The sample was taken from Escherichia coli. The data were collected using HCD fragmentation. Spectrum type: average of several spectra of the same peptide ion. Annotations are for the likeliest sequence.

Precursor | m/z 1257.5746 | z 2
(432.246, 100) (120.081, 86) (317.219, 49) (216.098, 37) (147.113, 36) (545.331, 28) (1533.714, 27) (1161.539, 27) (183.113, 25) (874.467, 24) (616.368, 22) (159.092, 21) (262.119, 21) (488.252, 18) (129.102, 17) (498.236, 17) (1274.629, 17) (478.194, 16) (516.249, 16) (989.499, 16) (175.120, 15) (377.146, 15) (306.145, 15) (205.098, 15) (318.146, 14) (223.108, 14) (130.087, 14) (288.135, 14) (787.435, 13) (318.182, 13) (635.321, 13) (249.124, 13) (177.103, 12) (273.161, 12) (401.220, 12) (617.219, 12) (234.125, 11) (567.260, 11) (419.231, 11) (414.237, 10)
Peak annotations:
  147.113 y1 +K
  317.219 y3 +GI
  432.246 y4 +N[Deamidated]
  545.331 y5 +I
  616.368 y6 +A
  787.435 y8 +GN
  874.467 y9 +S
  989.499 y10 +D
  1161.539 y12 +GD
  1274.629 y13 +L
  1533.714 y16 +GSD
  318.182 b3 +IGF
  419.231 b4 +T
  129.102 y1-H2O
  130.087 y1-NH3
  414.237 y4-H2O
  401.220 b4-H2O
  516.249 b5-NH3
  177.103 GF-CO internal
  205.098 GF internal
  216.098 TN internal
  234.125 NF-CO internal
  249.124 FT internal
  262.119 NF internal
  288.135 GFT-H2O internal
  306.145 GFT internal
  377.146 NFD internal
  478.194 TNFD internal
  120.081 immonium F
  159.092 immonium W
Peptide candidates:
  IGFTNFDWGSDLGDDSGNAIN[Deamidated]GIK 0.99
Mods: deamidation on N21
Formula: C110H160N28O40
Monoisotopic mass: 2513.1347 Da
Matched intensity: 83%
Species: Escherichia coli
Stretches of unproven order: I1-F3, N5-W8, G9-D11, G13-D14, G17-N18, G22-I23